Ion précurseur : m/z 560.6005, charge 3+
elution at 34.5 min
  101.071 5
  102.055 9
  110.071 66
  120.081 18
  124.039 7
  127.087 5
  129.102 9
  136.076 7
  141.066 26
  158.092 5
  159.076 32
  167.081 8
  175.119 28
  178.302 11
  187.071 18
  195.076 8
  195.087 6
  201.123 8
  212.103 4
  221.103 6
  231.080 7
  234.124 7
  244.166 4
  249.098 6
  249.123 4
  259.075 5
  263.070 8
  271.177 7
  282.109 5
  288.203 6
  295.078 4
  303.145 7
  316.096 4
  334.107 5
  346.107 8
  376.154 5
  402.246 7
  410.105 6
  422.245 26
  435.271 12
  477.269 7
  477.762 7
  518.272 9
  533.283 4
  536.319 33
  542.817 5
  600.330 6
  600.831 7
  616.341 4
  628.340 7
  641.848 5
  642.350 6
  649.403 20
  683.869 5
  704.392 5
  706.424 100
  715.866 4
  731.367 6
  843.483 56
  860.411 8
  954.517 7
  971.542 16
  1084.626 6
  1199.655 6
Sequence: GEM(ox)M(ox)DLQHGLTFLR
Est. probability: 99%
Molecular formula: C71H114N20O23S2 | Theoretical neutral mass: 1678.7807 Da | Mass error: -0.6 ppm | Intensity explained: 72% | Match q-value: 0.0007 | Precursor neutral mass: 1678.780 Da
Matched peaks: 101.071 -> Q immonium | 102.055 -> E immonium | 110.071 -> H immonium | 120.081 -> F immonium | 158.092 -> y1-NH3 | 159.076 -> a2 | 175.119 -> y1 | 187.071 -> b2 | 195.087 -> HG internal | 249.123 -> TF internal | 263.070 -> M(ox)D internal | 271.177 -> y2-NH3 | 288.203 -> y2 | 295.078 -> M(ox)M(ox) internal | 316.096 -> b3-H2O | 334.107 -> b3 | 376.154 -> M(ox)DL internal | 410.105 -> M(ox)M(ox)D internal | 422.245 -> y7++ | 435.271 -> y3 | 477.269 -> y8-H2O++ | 477.762 -> y8-NH3++ | 536.319 -> y4 | 542.817 -> y9++ | 600.330 -> y10++ | 600.831 -> y10++ M+1 | 649.403 -> y5 | 706.424 -> y6 | 843.483 -> y7 | 954.517 -> y8-NH3 | 971.542 -> y8 | 1084.626 -> y9 | 1199.655 -> y10

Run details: The biological material was derived from Scylla paramamosain. Proteins were subjected to digestion with trypsin. Which instrument and fragmentation? Orbitrap Fusion Lumos and HCD.